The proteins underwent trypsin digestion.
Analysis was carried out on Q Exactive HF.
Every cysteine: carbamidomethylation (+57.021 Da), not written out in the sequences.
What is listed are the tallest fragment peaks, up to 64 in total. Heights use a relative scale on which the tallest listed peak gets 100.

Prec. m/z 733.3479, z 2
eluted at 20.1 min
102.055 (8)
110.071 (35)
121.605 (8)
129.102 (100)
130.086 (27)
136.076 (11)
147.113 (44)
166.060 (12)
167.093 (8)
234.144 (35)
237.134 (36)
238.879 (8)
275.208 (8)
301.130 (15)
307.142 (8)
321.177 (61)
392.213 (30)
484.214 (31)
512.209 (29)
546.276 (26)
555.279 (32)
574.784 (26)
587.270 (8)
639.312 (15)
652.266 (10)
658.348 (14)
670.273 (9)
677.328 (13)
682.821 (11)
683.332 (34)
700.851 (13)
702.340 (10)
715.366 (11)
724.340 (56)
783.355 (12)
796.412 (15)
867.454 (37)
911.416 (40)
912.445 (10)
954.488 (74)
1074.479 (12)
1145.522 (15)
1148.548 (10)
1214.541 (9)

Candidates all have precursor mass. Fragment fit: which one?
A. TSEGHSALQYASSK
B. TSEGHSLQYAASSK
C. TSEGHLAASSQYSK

Chosen: A (TSEGHSALQYASSK).

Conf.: very strong
Interpreted peaks: 102.055 imm E; 110.071 imm H; 129.102 y(1)-H2O; 130.086 y(1)-NH3; 136.076 imm Y; 147.113 y(1); 234.144 y(2); 321.177 y(3); 392.213 y(4); 484.214 a(5); 512.209 b(5); 546.276 y(10)^2+; 555.279 y(5); 574.784 y(11)^2+; 639.312 y(12)^2+; 652.266 b(7)-H2O; 670.273 b(7); 682.821 y(13)^2+; 683.332 y(6); 724.340 parent-H2O^2+; 783.355 b(8); 796.412 y(7); 867.454 y(8); 911.416 b(9); 954.488 y(9); 1074.479 b(10); 1145.522 b(11); 1148.548 y(11); 1214.541 b(12)-H2O